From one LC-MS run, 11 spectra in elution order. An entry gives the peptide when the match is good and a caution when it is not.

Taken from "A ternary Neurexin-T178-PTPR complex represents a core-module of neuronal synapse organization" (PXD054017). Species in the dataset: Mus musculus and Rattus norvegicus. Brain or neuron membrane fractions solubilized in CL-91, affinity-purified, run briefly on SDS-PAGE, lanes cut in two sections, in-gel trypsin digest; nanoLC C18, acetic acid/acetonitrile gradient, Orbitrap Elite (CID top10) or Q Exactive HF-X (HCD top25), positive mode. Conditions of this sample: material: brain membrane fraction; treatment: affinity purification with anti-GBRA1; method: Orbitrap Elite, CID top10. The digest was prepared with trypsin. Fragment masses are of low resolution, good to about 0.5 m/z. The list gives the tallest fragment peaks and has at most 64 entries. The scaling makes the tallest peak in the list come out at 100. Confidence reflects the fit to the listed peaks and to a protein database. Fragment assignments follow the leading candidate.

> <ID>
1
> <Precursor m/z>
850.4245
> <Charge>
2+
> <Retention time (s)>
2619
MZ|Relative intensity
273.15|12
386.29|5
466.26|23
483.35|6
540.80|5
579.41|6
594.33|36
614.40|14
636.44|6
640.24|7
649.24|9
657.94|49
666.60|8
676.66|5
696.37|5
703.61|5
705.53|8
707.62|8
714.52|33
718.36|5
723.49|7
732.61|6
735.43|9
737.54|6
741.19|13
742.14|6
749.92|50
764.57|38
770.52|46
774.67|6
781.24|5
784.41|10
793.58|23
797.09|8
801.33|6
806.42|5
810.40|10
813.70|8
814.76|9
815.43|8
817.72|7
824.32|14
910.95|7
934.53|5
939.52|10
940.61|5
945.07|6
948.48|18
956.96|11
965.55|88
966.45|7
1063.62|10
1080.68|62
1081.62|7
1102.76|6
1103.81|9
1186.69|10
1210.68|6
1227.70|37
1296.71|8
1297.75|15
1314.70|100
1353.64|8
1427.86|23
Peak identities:
y3 +YRK	466.26
y4 +Q	594.33
y5 +I	707.62
y6 +G	764.57
y8 +NS	965.55
y8++	483.35
y9 +D	1080.68
y9++	540.80
y10 +F	1227.70
y10++	614.40
y11 +S	1314.70
y11++	657.94
y12 +I	1427.86
y12++	714.52
y13++ +A	749.92
y14++ +S	793.58
b3 +NSA	273.15
b4 +I	386.29
b7 +SFD	735.43
y8-NH3	948.48
y9-NH3	1063.62
y10-NH3	1210.68
y11-H2O	1296.71
y11-NH3	1297.75
y12-H2O++	705.53
y13-H2O++	741.19
y14-H2O++	784.41
b7-NH3	718.36
y8 13C	966.45
y9 13C	1081.62
Putative peptide: NSAISFDNSGIQYRK, firm, 99%

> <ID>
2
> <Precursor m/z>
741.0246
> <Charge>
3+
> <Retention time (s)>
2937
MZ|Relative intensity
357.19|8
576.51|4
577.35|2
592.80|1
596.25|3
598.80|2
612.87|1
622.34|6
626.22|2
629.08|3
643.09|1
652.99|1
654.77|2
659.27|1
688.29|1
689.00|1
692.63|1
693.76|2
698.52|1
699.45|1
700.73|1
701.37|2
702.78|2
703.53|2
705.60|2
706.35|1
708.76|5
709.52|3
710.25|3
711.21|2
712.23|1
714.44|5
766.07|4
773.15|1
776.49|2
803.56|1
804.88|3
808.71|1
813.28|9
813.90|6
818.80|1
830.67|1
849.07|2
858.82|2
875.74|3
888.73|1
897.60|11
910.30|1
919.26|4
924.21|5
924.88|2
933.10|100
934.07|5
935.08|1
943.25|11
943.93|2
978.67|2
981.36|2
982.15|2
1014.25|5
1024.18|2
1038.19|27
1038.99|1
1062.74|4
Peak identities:
y3 +PLQ	357.19
y6 +PAA	596.25
b6	714.44
b16++	897.60
b17++ +A	933.10
b18++ +P	981.36
b19++ +L	1038.19
b7 or b14++	813.28
Putative peptide: DGKWLNVHYHC[+57.0215]SGAPAAPLQ, fair, 80% or other, speculative, 20%

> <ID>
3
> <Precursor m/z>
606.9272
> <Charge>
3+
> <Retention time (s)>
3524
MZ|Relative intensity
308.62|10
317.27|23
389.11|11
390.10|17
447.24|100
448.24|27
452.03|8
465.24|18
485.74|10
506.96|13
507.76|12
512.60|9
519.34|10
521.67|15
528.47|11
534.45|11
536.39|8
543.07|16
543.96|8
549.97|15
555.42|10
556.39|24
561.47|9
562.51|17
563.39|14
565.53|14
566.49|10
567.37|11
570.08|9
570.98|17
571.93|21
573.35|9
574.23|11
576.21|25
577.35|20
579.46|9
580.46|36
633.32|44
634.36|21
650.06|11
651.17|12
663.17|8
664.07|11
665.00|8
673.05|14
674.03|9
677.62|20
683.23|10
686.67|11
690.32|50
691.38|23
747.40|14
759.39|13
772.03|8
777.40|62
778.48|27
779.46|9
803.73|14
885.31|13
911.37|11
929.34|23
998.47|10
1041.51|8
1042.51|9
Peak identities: none
Putative peptide: not identified

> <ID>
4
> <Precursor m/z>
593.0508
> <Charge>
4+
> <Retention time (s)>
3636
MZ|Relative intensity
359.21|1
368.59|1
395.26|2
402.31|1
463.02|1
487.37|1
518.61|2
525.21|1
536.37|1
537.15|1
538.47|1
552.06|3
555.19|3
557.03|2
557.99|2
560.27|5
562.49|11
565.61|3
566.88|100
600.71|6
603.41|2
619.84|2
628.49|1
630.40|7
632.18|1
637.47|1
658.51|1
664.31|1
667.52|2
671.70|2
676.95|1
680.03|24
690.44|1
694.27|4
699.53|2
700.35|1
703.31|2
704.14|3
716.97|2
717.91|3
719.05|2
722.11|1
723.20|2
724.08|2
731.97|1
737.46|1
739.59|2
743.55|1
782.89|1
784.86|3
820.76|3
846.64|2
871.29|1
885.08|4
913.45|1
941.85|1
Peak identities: none
Putative peptide: no peptide assigned

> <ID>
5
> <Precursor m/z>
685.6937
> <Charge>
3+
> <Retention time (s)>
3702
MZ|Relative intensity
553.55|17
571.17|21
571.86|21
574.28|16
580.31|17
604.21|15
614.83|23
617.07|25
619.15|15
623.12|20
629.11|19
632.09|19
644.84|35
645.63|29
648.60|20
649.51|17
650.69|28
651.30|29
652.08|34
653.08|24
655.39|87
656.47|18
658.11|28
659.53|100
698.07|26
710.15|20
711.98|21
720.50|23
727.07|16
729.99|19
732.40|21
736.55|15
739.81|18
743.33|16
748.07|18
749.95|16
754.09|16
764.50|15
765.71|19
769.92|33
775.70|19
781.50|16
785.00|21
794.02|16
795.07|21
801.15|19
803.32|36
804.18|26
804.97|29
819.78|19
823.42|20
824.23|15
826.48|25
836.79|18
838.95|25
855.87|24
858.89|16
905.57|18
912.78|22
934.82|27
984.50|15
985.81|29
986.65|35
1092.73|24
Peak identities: none
Putative peptide: unassigned

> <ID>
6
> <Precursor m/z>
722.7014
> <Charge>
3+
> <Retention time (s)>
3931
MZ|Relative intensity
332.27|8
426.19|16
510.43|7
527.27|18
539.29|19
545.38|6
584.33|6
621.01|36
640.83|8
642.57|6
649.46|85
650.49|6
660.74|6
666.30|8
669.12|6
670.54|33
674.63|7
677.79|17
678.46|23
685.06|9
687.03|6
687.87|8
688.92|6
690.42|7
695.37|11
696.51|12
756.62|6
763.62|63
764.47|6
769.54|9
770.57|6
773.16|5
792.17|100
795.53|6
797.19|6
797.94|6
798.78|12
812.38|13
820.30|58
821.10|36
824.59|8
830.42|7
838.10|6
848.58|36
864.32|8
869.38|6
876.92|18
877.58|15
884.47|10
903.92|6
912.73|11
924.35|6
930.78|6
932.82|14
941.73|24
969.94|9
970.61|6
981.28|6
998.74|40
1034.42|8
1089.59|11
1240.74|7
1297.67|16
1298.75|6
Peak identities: none
Putative peptide: no peptide assigned

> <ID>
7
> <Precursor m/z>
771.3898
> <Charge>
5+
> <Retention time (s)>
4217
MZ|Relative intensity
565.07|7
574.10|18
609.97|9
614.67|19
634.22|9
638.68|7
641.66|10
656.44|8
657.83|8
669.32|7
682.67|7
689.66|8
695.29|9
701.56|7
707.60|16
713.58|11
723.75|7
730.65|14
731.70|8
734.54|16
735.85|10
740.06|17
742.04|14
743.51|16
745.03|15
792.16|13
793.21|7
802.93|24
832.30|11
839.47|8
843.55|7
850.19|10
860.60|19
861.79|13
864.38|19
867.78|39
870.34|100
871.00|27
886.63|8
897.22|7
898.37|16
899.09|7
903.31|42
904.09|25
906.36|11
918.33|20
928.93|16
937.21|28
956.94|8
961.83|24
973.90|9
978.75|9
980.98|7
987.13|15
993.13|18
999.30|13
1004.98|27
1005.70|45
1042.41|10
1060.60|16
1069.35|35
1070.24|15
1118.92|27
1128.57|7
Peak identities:
y14++	867.78
y17++ +SST	1004.98
y18++ +Q	1069.35
y23+++	870.34
y24+++ +V	903.31
b5	634.22
b7 +LL	860.60
b7-NH3	843.55
b10-H2O	1128.57
b7 13C	861.79
Putative peptide: LNQYDLLGQTVDSGIVQSSTGEYVVM[+15.9949]TTHFHLKR, good, 90%

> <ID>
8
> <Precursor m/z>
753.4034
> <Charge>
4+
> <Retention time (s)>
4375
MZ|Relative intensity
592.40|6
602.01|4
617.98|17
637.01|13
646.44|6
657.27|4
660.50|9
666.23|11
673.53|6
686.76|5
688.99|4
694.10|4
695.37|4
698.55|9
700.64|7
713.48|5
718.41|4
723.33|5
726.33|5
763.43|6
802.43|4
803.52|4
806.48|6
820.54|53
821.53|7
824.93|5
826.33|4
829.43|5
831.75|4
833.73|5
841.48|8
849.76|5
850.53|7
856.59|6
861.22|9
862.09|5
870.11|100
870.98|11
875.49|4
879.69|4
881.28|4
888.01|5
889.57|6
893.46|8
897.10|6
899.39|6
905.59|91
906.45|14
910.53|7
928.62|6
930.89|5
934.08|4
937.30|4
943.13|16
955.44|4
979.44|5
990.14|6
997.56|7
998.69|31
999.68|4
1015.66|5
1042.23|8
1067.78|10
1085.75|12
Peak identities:
y6	646.44
y11++	617.98
y14++ +NYQ	820.54
y15++ +V	870.11
y16++ +A	905.59
y17++ +W	998.69
y17+++	666.23
y19++ +SS	1085.75
y26+++	943.13
b7	657.27
b9 +AL	841.48
b11 +SS	1015.66
b13++ +WA	637.01
y8-NH3	893.46
Putative peptide: AIIQSGSALSSWAVNYQPVKYTSLLADK, firm, 99%

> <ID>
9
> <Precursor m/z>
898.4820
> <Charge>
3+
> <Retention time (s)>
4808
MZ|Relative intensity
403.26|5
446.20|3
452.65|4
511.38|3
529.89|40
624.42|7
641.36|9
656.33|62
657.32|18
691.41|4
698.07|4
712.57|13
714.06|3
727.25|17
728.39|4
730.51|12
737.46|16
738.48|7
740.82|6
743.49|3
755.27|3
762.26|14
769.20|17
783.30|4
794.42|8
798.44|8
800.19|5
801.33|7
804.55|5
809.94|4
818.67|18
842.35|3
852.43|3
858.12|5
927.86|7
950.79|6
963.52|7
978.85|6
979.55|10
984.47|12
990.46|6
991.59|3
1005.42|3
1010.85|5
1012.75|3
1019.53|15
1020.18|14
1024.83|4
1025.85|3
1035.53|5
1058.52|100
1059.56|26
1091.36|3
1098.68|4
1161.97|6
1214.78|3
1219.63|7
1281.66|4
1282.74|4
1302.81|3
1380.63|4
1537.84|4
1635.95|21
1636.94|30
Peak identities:
y6	656.33
y7 +A	727.25
y8 +A	798.44
y10 +PY	1058.52
y10++	529.89
y16++	852.43
y20++	1035.53
b7	624.42
b8 +L	737.46
b9 +G	794.42
b11 +PV	990.46
b16++	769.20
b17 +V	1635.95
b17++	818.67
b20++ +PYA	984.47
b21++ +A	1019.53
y26-H2O++	1302.81
b18-H2O++	858.12
y6 13C	657.32
y7 13C	728.39
b8 13C	738.48
b11 13C	991.59
y10 13C	1059.56
Putative peptide: AALPGDVLGPVTQFLGVPYAAPPTGER, good, 90%

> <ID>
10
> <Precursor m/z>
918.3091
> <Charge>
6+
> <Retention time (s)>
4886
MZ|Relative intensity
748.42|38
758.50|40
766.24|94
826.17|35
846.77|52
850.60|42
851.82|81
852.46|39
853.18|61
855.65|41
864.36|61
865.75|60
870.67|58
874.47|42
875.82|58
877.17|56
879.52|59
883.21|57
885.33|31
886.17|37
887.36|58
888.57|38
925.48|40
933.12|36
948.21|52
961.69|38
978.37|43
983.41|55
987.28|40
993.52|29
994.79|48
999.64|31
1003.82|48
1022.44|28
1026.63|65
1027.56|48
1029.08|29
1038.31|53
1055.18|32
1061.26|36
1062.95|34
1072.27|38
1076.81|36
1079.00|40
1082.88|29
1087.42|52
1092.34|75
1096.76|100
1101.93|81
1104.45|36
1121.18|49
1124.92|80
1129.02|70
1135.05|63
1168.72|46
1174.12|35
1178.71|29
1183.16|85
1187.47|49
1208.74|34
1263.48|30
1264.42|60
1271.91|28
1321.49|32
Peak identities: none
Putative peptide: none found

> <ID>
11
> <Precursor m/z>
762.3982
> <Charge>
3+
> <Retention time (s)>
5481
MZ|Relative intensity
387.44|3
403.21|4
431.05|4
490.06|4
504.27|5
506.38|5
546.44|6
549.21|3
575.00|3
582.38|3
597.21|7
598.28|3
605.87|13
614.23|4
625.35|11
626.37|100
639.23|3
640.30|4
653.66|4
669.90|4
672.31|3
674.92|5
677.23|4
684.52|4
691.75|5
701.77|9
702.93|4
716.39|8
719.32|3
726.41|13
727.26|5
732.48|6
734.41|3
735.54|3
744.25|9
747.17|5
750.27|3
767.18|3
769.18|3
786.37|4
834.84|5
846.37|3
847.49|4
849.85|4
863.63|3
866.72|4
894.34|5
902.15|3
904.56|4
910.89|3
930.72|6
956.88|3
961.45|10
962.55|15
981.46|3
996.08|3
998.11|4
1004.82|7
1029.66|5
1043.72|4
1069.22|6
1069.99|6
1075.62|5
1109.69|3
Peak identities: none
Putative peptide: none found